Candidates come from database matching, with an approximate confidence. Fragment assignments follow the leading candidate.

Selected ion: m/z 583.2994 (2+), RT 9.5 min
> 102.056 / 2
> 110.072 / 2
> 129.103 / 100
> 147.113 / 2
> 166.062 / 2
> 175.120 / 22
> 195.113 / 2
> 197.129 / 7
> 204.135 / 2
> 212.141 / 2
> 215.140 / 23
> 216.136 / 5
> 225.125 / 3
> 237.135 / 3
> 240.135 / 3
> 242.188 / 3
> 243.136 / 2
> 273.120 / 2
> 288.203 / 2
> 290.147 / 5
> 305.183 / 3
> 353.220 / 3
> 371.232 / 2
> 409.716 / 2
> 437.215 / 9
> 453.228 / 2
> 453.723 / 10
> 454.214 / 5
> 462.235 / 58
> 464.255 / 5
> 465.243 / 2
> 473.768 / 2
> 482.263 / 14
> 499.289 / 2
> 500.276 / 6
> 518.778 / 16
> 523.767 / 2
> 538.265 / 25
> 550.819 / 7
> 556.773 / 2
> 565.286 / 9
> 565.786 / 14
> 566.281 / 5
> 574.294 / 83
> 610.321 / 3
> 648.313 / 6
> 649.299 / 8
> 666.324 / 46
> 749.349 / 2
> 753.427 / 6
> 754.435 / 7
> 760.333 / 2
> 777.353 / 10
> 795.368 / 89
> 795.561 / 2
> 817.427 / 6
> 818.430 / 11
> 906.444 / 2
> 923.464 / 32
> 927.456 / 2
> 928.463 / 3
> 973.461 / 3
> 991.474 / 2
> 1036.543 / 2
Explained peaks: 175.12 (y1 +R) | 290.15 (y2 +D) | 437.22 (y3 +F) | 538.27 (y4 +T) | 666.32 (y5 +Q) | 795.37 (y6 +E) | 923.46 (y7 +K) | 462.24 (y7^2) | 1036.54 (y8 +L) | 518.78 (y8^2) | 243.14 (b2 +EL) | 371.23 (b3 +K) | 500.28 (b4 +E) | 991.47 (b8) | 273.12 (y2-17) | 648.31 (y5-18) | 649.30 (y5-17) | 777.35 (y6-18) | 906.44 (y7-17) | 453.23 (y7-18^2) | 453.72 (y7-17^2) | 225.13 (b2-18) | 353.22 (b3-18) | 482.26 (b4-18) | 610.32 (b5-18) | 973.46 (b8-18) | 102.06 (a1) | 215.14 (a2) | 574.29 (parent-18^2) | 242.19 (internal LK) | 499.29 (internal LKEQ)
What it could be:
#1 ELKEQTFDR (near certain, 99%)
PTMs: none | Elemental formula: C50H80N14O18 | Calculated monoisotopic mass: 1164.5775 Da | Mass error: +5.8 ppm | Backbone bonds with an ion: 8 of 8 | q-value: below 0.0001 | Taxon: Acididesulfobacillus acetoxydans

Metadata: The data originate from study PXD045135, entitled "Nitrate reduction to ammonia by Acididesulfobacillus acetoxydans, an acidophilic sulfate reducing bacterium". The material is from Acididesulfobacillus acetoxydans. Experimental condition: strain: DSM 29876; material: cells; medium: anoxic basal medium with glycerol and yeast extract; time: mid-exponential phase; treatment: nitrate as electron acceptor (20 mM nitrate). The proteins had been digested by trypsin. Instrument used: Orbitrap Exploris 480. Fragmentation used: HCD.